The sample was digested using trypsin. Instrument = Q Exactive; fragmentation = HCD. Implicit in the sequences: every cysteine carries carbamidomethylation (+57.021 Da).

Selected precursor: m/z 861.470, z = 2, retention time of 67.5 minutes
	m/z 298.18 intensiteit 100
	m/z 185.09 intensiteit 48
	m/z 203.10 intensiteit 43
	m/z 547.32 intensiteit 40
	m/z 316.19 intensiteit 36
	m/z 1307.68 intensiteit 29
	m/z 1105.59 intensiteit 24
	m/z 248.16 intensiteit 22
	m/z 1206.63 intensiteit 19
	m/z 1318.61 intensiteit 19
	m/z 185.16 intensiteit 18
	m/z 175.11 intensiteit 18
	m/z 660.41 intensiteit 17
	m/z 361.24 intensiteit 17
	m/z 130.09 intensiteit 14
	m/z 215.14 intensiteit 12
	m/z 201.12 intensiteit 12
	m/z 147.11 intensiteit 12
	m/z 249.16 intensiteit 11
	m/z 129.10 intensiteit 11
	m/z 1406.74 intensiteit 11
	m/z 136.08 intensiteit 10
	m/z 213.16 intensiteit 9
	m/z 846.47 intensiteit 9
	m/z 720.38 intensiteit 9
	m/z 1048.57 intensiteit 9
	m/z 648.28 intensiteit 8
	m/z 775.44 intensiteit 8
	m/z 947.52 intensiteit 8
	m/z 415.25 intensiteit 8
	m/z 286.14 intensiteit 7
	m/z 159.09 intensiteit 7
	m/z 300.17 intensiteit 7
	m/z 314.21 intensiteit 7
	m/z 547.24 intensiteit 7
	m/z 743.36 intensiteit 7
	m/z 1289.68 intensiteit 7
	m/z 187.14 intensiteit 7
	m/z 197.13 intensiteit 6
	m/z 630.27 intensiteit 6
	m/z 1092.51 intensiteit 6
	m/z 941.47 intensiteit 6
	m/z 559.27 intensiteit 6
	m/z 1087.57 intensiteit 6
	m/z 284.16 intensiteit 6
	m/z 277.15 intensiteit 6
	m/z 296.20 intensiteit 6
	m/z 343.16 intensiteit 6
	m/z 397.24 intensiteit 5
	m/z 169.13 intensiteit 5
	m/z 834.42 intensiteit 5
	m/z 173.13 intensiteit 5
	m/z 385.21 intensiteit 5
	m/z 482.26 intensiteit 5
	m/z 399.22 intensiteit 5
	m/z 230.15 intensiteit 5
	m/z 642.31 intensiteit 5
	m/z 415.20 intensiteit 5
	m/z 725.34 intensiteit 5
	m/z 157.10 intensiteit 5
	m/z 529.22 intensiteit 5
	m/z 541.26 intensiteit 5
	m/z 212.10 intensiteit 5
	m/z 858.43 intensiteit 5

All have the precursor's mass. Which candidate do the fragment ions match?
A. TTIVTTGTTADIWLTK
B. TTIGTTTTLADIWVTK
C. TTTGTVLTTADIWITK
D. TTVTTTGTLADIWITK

TTIVTTGTTADIWLTK, choice A. b and y ions matched to peaks: 16 for A, 5 for B, 10 for C and 8 for D.

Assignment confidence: high, 99%
Explained peaks: 129.10 -> y1-H2O | 130.09 -> y1-NH3 | 147.11 -> y1 | 159.09 -> imm(W) | 173.13 -> internal-VT-CO | 175.11 -> a2 | 185.09 -> b2-H2O | 185.16 -> internal-IV-CO | 187.14 -> internal-TI-CO | 197.13 -> internal-TI-H2O | 201.12 -> internal-VT | 203.10 -> b2 | 213.16 -> internal-IV | 215.14 -> internal-TI | 230.15 -> y2-H2O | 248.16 -> y2 | 296.20 -> internal-TIV-H2O | 298.18 -> b3-H2O | 300.17 -> internal-IW | 314.21 -> internal-TIV | 316.19 -> b3 | 361.24 -> y3 | 397.24 -> b4-H2O | 415.20 -> internal-DIW | 415.25 -> b4 | 547.32 -> y4 | 660.41 -> y5 | 775.44 -> y6 | 846.47 -> y7 | 947.52 -> y8 | 1048.57 -> y9 | 1087.57 -> y10-H2O | 1105.59 -> y10 | 1206.63 -> y11 | 1289.68 -> y12-H2O | 1307.68 -> y12 | 1406.74 -> y13